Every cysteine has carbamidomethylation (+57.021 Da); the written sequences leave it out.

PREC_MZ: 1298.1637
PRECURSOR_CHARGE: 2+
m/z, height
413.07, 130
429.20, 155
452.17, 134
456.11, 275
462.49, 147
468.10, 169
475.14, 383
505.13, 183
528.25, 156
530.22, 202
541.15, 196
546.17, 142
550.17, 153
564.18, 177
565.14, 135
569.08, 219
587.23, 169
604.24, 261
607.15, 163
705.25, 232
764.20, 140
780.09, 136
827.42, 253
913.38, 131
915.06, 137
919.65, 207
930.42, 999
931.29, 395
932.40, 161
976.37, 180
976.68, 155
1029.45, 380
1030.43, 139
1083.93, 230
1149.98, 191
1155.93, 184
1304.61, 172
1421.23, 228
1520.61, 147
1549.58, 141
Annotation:
475.14: y4
604.24: y5
705.25: y6
930.42: y8
1029.45: y9
546.17: b5
764.20: b7
587.23: y5-NH3
913.38: y8-NH3
528.25: b5-H2O
1549.58: b14-NH3
931.29: y8 13C
1030.43: y9 13C
ID: SESELAFYNALVELVPQTEISQK
Confidence: fairly confident
Other possibilities: -
PTMs: none
Calculated mass: 2594.3116 Da
Precursor mass error: +0.5 ppm
Share of listed intensity explained: 43%
Cleavages seen: 7 of 22
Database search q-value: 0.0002
Protein: Glycine--tRNA ligase beta subunit (glyS, Q10WA6)
Protein positions: 633-655
Precursor neutral mass: 2594.313 Da
Residues the ladder does not order: S1-L5, A6-F7, Y8-L14, P16-Q17, I20-K23

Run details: The material is from Trichodesmium erythraeum IMS101. Sample conditions: strain: IMS101. Digestion of the proteins employed trypsin. The instrument in this experiment was Orbitrap Fusion. Expect fragment mass errors of up to 0.5 m/z.